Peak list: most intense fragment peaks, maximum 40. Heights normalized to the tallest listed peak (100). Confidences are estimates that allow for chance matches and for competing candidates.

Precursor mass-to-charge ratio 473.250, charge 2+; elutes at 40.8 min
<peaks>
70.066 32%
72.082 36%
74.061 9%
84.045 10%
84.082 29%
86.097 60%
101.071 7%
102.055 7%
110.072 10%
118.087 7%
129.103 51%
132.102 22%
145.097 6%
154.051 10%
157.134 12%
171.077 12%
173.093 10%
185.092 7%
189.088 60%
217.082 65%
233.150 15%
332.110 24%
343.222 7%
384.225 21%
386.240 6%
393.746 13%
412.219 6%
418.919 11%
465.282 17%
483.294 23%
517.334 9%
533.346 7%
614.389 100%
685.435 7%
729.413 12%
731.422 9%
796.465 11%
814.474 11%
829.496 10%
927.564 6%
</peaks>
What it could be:
* SEDPGTKVL (confidence 99%)
Share of listed intensity explained: 67%; Bond coverage: 4 of 8; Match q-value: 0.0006; Precursor neutral mass: 944.485 Da; Residues the ladder does not order: S1-E2, G5-V8
Peaks accounted for:
70.066	immonium P
72.082	immonium V
74.061	immonium T
84.045	immonium E-H2O
84.082	immonium K-NH3
86.097	immonium L/I
102.055	immonium E
132.102	y1
189.088	a2
217.082	b2
332.110	b3
384.225	internal-PGTK
386.240	internal-GTKV
483.294	internal-PGTKV
517.334	y5
614.389	y6
729.413	y7

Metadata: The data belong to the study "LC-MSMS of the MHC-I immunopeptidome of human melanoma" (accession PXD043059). Sample: Homo sapiens. Recorded for this sample: extract: MHC class I immunoprecipitated peptides. Note that the peptides were measured with no protease digestion. Instrument for these spectra: orbitrap.